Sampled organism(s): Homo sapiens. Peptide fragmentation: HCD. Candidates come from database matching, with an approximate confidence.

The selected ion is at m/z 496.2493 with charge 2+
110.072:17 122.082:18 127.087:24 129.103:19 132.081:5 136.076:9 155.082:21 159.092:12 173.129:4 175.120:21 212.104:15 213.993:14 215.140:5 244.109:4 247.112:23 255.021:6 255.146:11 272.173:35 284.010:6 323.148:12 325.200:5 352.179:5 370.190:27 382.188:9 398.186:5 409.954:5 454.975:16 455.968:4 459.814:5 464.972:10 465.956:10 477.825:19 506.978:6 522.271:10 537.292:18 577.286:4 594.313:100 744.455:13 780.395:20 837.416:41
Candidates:
  GPGWGGAHPR (99%)
Mods: none; Intensity explained: 65%; Protein: Valine--tRNA ligase (VARS1, P26640); Species: Homo sapiens
Labelled peaks: 110.072: H immonium | 127.087: a2 | 155.082: b2 | 159.092: W immonium | 175.120: y1 | 212.104: b3 | 244.109: internal GW | 255.146: y2-NH3 | 272.173: y2 | 323.148: internal GGAH | 370.190: a4 | 382.188: y7-NH3++ | 398.186: b4 | 537.292: y5 | 577.286: y6-NH3 | 594.313: y6 | 780.395: y7 | 837.416: y8